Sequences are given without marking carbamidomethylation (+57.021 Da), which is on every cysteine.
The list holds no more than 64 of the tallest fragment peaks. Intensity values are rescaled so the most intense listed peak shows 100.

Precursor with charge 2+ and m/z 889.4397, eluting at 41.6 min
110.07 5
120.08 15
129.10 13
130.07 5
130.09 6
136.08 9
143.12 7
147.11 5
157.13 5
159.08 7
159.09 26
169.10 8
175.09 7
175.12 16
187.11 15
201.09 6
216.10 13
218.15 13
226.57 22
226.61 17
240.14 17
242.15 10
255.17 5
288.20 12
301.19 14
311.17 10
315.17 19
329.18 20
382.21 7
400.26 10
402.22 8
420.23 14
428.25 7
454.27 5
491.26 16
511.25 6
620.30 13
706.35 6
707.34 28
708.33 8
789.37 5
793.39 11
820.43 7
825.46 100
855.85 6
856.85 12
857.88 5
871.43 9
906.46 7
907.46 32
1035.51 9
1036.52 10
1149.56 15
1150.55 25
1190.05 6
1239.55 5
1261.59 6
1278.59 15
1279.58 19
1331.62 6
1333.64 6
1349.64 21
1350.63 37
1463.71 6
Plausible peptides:
1) VSAGLAEN(deam)QSLSEAWSK (prob. 0.80)
2) VSAGLAENQ(deam)SLSEAWSK (prob. 0.15)
Same sequence; the site is what is uncertain.
Protein's organism: Arabidopsis thaliana
Identified fragments (top candidate): 129.10 y1-H2O, 130.09 y1-NH3, 147.11 y1, 159.09 imm W, 169.10 b2-H2O, 187.11 b2, 216.10 internal SAG, 240.14 b3-H2O, 242.15 internal AGL, 311.17 internal QSL-H2O, 315.17 b4, 329.18 internal QSL, 402.22 y3-H2O, 420.23 y3, 428.25 b5, 491.26 y4, 620.30 y5, 707.34 y6, 820.43 y7, 871.43 b9, 907.46 y8, 1035.51 y9, 1150.55 y10, 1261.59 y11-H2O, 1279.58 y11, 1350.63 y12, 1463.71 y13

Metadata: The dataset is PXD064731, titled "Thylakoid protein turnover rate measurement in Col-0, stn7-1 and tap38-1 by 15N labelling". Organism: Arabidopsis thaliana. Sample conditions: strain: Col-0; genotype: wild type; treatment: 15N metabolic labelling. Digest: trypsin. Fragmentation was carried out by HCD, with Orbitrap Exploris 240 as the instrument.